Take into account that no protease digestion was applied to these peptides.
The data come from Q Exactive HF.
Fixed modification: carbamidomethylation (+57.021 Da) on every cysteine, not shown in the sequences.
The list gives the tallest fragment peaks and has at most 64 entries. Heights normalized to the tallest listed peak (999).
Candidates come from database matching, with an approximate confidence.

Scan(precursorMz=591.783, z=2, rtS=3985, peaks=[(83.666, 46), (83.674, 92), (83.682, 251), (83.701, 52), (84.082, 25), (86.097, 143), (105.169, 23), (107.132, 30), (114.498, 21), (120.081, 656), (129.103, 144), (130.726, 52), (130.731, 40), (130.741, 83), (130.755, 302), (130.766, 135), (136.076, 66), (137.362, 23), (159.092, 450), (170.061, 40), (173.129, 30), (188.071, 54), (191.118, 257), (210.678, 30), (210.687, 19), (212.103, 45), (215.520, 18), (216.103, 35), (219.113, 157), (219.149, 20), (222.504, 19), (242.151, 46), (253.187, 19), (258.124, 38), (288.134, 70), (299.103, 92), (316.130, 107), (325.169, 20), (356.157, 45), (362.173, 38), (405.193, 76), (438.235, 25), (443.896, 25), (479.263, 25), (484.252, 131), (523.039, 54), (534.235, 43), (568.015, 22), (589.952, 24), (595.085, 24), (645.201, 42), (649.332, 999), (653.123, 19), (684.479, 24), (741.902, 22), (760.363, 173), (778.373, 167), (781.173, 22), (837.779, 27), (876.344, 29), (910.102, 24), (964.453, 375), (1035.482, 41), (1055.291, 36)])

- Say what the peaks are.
  438.24	y4
649.33	y6
325.17	y6++
778.37	y7
964.45	y8
1035.48	y9
219.11	b2
405.19	b3
534.24	b4
760.36	y7-H2O
191.12	a2
212.10	int(PN)
258.12	int(AW)
288.13	int(WE-CO)
316.13	int(WE)
356.16	int(PNGS)
484.25	int(PNGSK)
84.08	K-NH3 immonium
120.08	F immonium
159.09	W immonium

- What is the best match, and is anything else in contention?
  - FAWEPNGSKF: 99%

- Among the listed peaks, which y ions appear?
  y4, y6, y7, y8 and y9.

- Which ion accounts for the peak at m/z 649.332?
  The peak at m/z 649.332 is the ion y6, which here means the last 6 residues (PNGSKF), charge 1+.

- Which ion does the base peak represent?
  m/z 649.332 represents y6, namely the last 6 residues (PNGSKF), charge 1+.